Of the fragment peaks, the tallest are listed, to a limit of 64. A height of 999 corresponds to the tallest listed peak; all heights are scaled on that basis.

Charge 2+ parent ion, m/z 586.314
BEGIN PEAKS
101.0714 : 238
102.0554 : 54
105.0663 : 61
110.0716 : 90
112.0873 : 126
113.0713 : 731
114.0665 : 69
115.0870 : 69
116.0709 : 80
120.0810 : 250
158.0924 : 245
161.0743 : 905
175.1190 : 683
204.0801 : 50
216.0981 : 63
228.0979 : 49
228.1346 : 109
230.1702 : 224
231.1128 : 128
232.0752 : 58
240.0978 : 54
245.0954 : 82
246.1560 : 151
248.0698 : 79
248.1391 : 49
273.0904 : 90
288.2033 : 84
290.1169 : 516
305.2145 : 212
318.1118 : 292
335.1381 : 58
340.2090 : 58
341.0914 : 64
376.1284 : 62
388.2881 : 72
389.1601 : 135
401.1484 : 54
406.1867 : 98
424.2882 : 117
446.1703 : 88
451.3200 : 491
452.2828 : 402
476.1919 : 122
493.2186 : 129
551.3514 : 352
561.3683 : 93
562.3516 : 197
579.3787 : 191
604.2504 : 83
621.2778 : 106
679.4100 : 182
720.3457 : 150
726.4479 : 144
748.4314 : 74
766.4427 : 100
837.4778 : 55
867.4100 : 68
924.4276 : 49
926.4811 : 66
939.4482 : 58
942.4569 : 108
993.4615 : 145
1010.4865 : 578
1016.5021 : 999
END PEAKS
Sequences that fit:
  [TMTpro]-FVQSC[Carbamidomethyl]AR | 99%
Formula: C44[13C]7H83N13[15N]2O14S; Intensity explained: 35%; Cleavages seen: 6 of 6; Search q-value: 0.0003; Protein: Oxygen-dependent coproporphyrinogen-III oxidase, mitochondrial (CPOX, P36551); Species: Homo sapiens; Neutral mass: 1170.613 Da; Order not shown by the fragments: none
Assigned peaks: 101.0714 = imm Q; 112.0873 = imm R-NH3; 120.0810 = imm F; 158.0924 = y1-NH3+; 175.1190 = y1+; 246.1560 = y2+; 305.2145 = cleaved tag; 376.1284 = int. QSC[Carbamidomethyl]; 389.1601 = y3-NH3+; 406.1867 = y3+; 424.2882 = a1+; 452.2828 = b1+; 476.1919 = y4-NH3+; 493.2186 = y4+; 551.3514 = b2+; 604.2504 = y5-NH3+; 621.2778 = y5+; 679.4100 = b3+; 720.3457 = y6+; 748.4314 = b4-H2O+; 766.4427 = b4+; 926.4811 = b5+

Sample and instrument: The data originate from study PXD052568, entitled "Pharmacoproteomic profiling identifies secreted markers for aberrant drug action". The specimen is from Homo sapiens. The sample: strain: HepaRG. Cleavage enzyme: trypsin.